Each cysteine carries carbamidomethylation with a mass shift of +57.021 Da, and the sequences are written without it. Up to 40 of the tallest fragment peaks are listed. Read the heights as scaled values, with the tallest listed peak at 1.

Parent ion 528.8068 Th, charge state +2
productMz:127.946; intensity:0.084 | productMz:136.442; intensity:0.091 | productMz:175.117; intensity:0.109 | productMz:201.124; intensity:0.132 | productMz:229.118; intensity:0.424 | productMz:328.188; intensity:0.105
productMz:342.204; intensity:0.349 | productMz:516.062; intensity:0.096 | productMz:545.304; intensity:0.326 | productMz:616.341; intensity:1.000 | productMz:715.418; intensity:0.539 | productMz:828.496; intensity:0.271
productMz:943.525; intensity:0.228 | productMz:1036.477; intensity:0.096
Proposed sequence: IDLVAGLEAR (secure)
Formula: C46H81N13O15 | Share of listed intensity explained: 90% | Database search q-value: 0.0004 | Protein match: Adenine phosphoribosyltransferase (BV898_09249, A0A1W0WMY1) | Position in protein: 64-73 | Taxon: Hypsibius exemplaris | Neutral mass: 1055.599 Da
Peak annotations: y6 616.341 | y7 715.418 | b2 229.118 | b3 342.204 | y5 545.304 | y8 828.496 | y9 943.525 | a2 201.124 | y1 175.117 | int DLV 328.188

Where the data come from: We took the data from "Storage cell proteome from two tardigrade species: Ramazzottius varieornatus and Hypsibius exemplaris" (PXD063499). The study's record names Ramazzottius varieornatus and Hypsibius exemplaris. Sample details: material: storage cells; treatment: starved 48 h. Digestion: trypsin. The measurements used Orbitrap Exploris 480 as the mass spectrometer and HCD for fragmentation.